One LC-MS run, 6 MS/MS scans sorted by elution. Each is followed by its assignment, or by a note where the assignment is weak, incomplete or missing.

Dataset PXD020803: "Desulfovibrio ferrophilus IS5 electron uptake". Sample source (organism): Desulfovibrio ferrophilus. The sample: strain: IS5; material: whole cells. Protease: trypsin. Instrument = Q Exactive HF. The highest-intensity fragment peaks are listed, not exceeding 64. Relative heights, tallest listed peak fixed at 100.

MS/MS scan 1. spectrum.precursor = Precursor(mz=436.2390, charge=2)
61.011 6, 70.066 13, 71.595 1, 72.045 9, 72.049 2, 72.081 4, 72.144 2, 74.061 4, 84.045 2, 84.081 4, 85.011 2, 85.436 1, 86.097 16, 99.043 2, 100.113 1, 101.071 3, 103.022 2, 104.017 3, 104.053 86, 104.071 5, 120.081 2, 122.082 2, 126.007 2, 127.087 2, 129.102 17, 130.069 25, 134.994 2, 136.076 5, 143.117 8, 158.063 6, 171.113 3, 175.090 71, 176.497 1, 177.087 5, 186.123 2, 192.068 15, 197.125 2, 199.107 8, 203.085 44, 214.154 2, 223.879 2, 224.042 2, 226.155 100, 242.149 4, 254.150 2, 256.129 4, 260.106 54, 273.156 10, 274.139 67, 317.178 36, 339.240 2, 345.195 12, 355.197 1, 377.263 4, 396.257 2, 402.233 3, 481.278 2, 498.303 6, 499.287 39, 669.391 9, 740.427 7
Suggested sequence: MAGLPKPTG (0.99)
Termini: one end was not made by the enzyme
Peak assignments:
imm P: 70.066
imm T: 74.061
imm K-NH3: 84.081
imm L/I: 86.097
imm M: 104.053
internal GL-CO: 143.117
internal GL: 171.113
a2: 175.090
y2: 177.087
internal PT: 199.107
b2: 203.085
internal PK: 226.155
internal AGL: 242.149
y3-H2O: 256.129
b3: 260.106
y3: 274.139
internal LPK: 339.240
internal GLPK: 396.257
y4: 402.233
y5-H2O: 481.278
y5: 499.287
y7: 669.391
y8: 740.427

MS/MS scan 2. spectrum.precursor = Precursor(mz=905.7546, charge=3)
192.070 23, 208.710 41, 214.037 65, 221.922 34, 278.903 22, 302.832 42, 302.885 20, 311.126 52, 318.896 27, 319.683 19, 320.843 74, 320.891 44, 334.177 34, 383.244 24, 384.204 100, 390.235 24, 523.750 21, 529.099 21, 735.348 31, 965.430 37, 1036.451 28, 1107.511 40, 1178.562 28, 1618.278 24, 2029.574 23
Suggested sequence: LGYVSVDRDEDTWAAATEETDAATK picked at isotope +1 (0.90)
Peak assignments:
b3: 334.177
y4: 390.235
y7: 735.348
y9: 965.430
y11: 1107.511
y12: 1178.562

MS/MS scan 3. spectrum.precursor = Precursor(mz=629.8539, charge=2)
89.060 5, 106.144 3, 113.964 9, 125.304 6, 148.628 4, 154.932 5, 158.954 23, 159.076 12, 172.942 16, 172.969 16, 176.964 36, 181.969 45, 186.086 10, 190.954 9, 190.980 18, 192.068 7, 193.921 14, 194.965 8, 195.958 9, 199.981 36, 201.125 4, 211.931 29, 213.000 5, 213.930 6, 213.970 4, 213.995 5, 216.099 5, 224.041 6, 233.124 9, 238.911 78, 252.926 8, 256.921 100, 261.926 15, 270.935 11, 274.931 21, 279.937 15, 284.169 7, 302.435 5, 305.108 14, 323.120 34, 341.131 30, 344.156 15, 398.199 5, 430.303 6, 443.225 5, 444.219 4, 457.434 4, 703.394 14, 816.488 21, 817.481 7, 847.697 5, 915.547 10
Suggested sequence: TGGQVISADLGIK (0.90)
Termini: one end was not made by the enzyme
Peak assignments:
b2: 159.076
b3: 216.099
b4: 344.156
y4: 430.303
b5: 443.225
y7: 703.394
y8: 816.488
y9: 915.547

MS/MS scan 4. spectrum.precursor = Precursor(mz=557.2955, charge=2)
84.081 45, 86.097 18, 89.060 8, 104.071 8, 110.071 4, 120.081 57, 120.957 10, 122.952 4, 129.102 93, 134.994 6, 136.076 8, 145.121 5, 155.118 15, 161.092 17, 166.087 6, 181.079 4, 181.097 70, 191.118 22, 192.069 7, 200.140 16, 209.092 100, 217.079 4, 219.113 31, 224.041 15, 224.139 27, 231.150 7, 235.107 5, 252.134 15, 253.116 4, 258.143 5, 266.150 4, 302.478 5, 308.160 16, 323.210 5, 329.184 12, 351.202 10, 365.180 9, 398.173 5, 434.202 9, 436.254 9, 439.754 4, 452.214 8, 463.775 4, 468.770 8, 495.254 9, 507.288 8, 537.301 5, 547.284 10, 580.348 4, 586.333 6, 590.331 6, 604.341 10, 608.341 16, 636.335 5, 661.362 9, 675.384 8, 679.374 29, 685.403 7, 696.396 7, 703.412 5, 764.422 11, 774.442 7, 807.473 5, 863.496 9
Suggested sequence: unassigned

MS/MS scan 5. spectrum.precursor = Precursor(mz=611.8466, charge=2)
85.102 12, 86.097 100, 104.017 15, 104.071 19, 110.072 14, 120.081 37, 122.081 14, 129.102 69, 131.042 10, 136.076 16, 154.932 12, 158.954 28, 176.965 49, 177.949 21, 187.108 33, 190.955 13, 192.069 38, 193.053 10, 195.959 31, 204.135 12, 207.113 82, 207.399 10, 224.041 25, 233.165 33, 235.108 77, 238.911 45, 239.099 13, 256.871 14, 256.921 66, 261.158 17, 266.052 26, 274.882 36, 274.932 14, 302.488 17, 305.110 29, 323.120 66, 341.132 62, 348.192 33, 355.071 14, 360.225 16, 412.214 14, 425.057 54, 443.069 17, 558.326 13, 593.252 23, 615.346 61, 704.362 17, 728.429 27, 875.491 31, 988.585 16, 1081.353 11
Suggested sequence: SFIFLGPTGVGK (0.99)
Termini: one end was not made by the enzyme
Peak assignments:
imm L/I: 86.097
imm F: 120.081
y1-H2O: 129.102
y2-NH3: 187.108
y2: 204.135
a2: 207.113
b2: 235.108
b3: 348.192
y4: 360.225
y6: 558.326
y7: 615.346
y8: 728.429
y9: 875.491
y10: 988.585

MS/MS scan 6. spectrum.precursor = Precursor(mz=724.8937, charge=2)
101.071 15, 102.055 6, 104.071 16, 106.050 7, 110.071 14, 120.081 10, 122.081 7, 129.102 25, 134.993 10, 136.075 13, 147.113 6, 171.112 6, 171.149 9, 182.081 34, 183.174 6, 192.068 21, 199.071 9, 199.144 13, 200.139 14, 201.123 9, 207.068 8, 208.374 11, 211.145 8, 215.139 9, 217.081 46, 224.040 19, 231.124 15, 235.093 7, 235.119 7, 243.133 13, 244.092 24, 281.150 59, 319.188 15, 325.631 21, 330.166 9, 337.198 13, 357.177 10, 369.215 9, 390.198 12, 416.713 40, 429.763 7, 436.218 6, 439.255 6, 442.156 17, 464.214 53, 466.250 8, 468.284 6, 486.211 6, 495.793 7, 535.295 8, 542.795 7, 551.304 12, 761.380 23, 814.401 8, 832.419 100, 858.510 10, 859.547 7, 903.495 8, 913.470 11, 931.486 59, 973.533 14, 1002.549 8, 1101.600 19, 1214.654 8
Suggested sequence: AKHPTPLLDQLES (0.99)
Termini: one end was not made by the enzyme
Peak assignments:
imm Q: 101.071
imm E: 102.055
y1: 106.050
imm H: 110.071
b2: 200.139
y2-H2O: 217.081
y2: 235.093
b3-H2O: 319.188
y3-H2O: 330.166
b3: 337.198
b8²⁺: 429.763
b5: 535.295
b10-NH3²⁺: 542.795
b10²⁺: 551.304
b8: 858.510
b9: 973.533
b10: 1101.600